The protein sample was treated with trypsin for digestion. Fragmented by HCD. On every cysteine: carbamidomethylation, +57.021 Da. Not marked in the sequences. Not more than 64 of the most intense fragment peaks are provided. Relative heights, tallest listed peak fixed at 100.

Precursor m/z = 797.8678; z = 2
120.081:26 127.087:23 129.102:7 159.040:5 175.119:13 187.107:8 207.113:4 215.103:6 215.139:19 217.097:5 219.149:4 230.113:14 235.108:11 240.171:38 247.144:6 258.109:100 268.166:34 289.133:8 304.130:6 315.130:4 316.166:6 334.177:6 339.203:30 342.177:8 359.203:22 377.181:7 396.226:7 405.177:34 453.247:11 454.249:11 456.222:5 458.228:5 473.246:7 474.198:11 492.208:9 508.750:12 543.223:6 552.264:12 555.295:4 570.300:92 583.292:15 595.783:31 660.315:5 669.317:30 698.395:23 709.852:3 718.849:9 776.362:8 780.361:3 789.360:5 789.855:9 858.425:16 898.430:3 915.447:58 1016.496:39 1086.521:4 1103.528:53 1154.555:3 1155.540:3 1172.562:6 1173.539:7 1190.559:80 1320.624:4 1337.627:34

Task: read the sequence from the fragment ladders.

The precursor, m/z 797.8678 with charge state 2+, has neutral mass 1593.721 Da.

Here is the y series, read from the C-terminus and starting from water plus a proton (19.018):
y1 175.119: +156.101 = R
y3 359.203: +184.084 = a gap (could be P + S, in either order)
y4 473.246: +114.043 = N
y5 570.300: +97.054 = P
y6 698.395: +128.095 = K
y7 858.425: +160.030 = C(+57.02)
y8 915.447: +57.022 = G
y9 1016.496: +101.049 = T
y10 1103.528: +87.032 = S
y11 1190.559: +87.031 = S
y12 1337.627: +147.068 = F
MH+ exceeds the last y ion by 257.10, corresponding to a gap (could be A + W, or C(+57.02) + P, or E + Q, in either order)

In the b series, reading runs from the N-terminus and begins at a proton (1.007):
b1 159.040: +158.033 = D with the terminal +43.01
b2 258.109: +99.069 = V
b3 405.177: +147.068 = F
b4 492.208: +87.031 = S

Putting the steps together: [+43.0058]-DVFSSTGCKPN<184.084>R. This is not a full sequence.

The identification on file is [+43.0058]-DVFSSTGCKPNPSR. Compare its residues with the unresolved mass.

PS accounts for the 184.084 gap (calc. 184.085).
Whole peptide: calculated 1593.721 Da, measured 1593.721.

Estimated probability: 0.99
Peak identities:
  175.119 y1
  359.203 y3
  473.246 y4
  570.300 y5
  698.395 y6
  858.425 y7
  915.447 y8
  458.228 y8++
  1016.496 y9
  508.750 y9++
  1103.528 y10
  552.264 y10++
  1190.559 y11
  595.783 y11++
  1337.627 y12
  669.317 y12++
  718.849 y13++
  159.040 b1
  258.109 b2
  405.177 b3
  492.208 b4
  342.177 y3-NH3
  456.222 y4-NH3
  1173.539 y11-NH3
  660.315 y12-H2O++
  709.852 y13-H2O++
  474.198 b4-H2O
  230.113 a2
  377.181 a3
  789.360 prec-NH3++
  207.113 internal-FS-CO
  217.097 internal-FS-H2O
  219.149 internal-VF-CO
  235.108 internal-FS
  247.144 internal-VF
  289.133 internal-CK
  316.166 internal-VFS-H2O
  334.177 internal-VFS
  120.081 imm. F